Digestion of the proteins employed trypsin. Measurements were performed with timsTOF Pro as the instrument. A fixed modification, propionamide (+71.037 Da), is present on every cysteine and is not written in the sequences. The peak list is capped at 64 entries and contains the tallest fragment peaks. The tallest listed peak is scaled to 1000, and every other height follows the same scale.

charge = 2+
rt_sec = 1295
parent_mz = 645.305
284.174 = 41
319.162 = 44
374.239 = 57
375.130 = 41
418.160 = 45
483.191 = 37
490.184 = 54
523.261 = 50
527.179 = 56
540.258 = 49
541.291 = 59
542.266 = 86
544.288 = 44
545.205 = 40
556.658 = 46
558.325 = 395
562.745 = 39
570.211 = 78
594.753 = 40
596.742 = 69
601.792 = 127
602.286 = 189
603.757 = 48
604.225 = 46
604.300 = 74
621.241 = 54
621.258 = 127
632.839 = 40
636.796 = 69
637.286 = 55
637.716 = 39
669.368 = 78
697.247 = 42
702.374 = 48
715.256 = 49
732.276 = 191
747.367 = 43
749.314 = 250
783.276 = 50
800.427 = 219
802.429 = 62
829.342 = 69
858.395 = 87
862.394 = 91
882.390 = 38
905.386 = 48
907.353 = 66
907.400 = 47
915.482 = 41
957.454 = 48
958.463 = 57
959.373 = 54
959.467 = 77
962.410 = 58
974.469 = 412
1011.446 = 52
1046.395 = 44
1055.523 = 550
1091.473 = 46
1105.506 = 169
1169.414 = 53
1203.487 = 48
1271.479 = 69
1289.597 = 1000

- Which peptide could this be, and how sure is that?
  SPMCNQPSINK
Probability: 99%

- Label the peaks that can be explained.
  374.239 = y3, 490.184 = b4, 541.291 = y5-NH3, 558.325 = y5, 601.792 = y10²⁺, 604.225 = b5, 636.796 = parent-NH3²⁺, 669.368 = y6-NH3, 715.256 = b6-NH3, 732.276 = b6, 800.427 = y7, 829.342 = b7, 957.454 = y8-NH3, 958.463 = y8-NH3 M+1, 974.469 = y8, 1011.446 = b9-H2O, 1105.506 = y9, 1289.597 = parent

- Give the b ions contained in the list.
  b4, b5, b6 and b7.

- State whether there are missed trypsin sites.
  No, none.

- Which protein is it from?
  3',5'-cyclic-AMP phosphodiesterase 4D (PDE4D, Q08499), residues 255 to 265.

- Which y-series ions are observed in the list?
  y3, y5, y7, y8, y9 and y10.